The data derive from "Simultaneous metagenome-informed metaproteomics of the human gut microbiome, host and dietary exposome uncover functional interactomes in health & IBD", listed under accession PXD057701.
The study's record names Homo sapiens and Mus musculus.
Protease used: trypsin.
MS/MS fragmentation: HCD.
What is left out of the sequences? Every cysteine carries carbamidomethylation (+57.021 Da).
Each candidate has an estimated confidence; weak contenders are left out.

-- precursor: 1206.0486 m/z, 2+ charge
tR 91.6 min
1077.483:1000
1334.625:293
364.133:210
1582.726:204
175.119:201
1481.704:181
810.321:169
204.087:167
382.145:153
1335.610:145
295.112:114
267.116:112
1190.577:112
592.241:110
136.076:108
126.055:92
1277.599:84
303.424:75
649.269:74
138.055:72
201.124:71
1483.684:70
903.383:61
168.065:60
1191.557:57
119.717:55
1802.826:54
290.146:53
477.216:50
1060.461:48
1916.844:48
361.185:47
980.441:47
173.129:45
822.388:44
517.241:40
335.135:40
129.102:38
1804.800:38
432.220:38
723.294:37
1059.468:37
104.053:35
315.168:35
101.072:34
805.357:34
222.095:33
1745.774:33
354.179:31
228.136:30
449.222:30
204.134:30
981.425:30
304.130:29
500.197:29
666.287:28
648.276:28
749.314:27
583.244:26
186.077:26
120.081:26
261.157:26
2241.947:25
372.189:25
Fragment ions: imm(M) 104.053, imm(F) 120.081, imm(Y) 136.076, internal SI-CO 173.129, y1 175.119, internal SI 201.124, internal IN 228.136, a2 267.116, y2 290.146, b2 295.112, internal SIN 315.168, internal NGY 335.135, y3 361.185, b3-H2O 364.133, internal SING 372.189, b3 382.145, y4 432.220, b4-H2O 477.216, y5 592.241, b6-H2O 648.276, b6-NH3 649.269, b6 666.287, y6 723.294, y7 810.321, y9 980.441, b9-H2O 1059.468, b9-NH3 1060.461, b9 1077.483, y11 1190.577, y12 1277.599, b12 1334.625, y14 1481.704, y15 1582.726, y16 1745.774, y17 1802.826, y18 1916.844
ID: MYSINGYTFGSLPGLSMCAADR (firm, 99%)
Mods: only the fixed ones; Error: +2.9 ppm; Matched intensity: 74%; Observed mass: 2410.083 Da